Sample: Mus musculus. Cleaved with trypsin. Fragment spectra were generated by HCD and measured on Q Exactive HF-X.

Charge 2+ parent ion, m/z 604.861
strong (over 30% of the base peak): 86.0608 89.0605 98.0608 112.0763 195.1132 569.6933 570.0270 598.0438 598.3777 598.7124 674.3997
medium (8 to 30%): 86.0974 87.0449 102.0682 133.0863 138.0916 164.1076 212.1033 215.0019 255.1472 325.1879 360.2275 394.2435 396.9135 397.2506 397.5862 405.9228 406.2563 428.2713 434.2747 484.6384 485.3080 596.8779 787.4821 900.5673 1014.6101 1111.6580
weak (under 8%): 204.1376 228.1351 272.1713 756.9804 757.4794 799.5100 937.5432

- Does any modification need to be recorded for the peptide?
  The answer is no.

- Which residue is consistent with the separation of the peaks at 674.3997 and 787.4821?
  The two peaks differ by 113.0824; this matches leucine or isoleucine (L/I), residue mass 113.0841.

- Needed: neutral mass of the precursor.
  First m/z − 1.00728, then × 2: 1207.707 Da.

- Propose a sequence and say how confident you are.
  PPNLLALFAPR (confident)

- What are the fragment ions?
  y6 = 674.40, b2 = 195.11, y7 = 787.48, y10 = 1111.66, y9 = 1014.61, y7^2 = 394.24, y8 = 900.57, imm. L/I = 86.10, y2-17 = 255.15, y2 = 272.17, b9 = 937.54

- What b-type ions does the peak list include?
  b2 and b9.

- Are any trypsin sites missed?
  No missed cleavages.